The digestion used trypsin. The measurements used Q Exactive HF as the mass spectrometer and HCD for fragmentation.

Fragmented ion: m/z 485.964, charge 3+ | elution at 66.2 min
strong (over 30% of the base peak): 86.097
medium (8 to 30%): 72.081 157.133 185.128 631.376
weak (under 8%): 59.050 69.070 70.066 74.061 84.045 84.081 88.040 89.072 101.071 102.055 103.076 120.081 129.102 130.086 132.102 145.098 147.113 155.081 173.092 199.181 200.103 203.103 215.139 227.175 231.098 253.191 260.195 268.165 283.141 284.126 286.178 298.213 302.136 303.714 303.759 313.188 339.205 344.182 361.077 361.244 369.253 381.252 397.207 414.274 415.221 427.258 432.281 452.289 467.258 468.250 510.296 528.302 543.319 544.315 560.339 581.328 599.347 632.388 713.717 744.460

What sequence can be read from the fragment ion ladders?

In neutral form, the 3+ precursor at m/z 485.964 has a mass of 1454.870 Da.

y ladder as read from the C-terminus, with water plus a proton (19.018) as the base:
y1 147.113: +128.095 = K
y2 260.195: +113.082 = L/I
y3 361.244: +101.049 = T
y4 432.281: +71.037 = A
y5 560.339: +128.058 = Q
y6 631.376: +71.037 = A
y7 744.460: +113.084 = L/I
Last y -> MH+ (whole peptide): 711.42 = unidentified residues

b ions read from the N-terminal end; the starting point is a proton (1.007):
b2 185.128: +184.121 = a gap consistent with A + L/I
b3 298.213: +113.085 = L/I
b4 369.253: +71.040 = A

Joining the ladders at b 369.253 and y 744.460: 343.17 = unidentified residues

Putting the steps together: [184.121]LA[343.17]LAQATLK. This is not a full sequence. Leu and Ile weigh the same, so both are written L.

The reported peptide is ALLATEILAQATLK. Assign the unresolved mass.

Gap 184.121 -> AL (184.121)
Gap 343.17 -> TEI (343.174)
The peptide's calculated mass is 1454.871 Da.

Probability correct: 99%
Peaks accounted for: y1++ = 74.061, imm. E-H2O = 84.045, imm. K-NH3 = 84.081, imm. L/I = 86.097, imm. Q = 101.071, imm. E = 102.055, y1-H2O = 129.102, y1-NH3 = 130.086, int. AT-CO = 145.098, y1 = 147.113, int. AT-H2O = 155.081, a2 = 157.133, int. AT = 173.092, b2 = 185.128, int. LL-CO = 199.181, int. AQ = 200.103, int. TE-CO = 203.103, int. TL = 215.139, int. LL = 227.175, int. TE = 231.098, y2 = 260.195, int. LAT-H2O = 268.165, int. ATE-H2O = 284.126, int. LAT = 286.178, b3 = 298.213, int. ATE = 302.136, int. LAQ = 313.188, int. TEI = 344.182, y3 = 361.244, b4 = 369.253, y4-H2O = 414.274, int. LATE = 415.221, int. EILA = 427.258, y4 = 432.281, b5-H2O = 452.289, y5-NH3 = 543.319, y5 = 560.339, b6-H2O = 581.328, y6 = 631.376, y7 = 744.460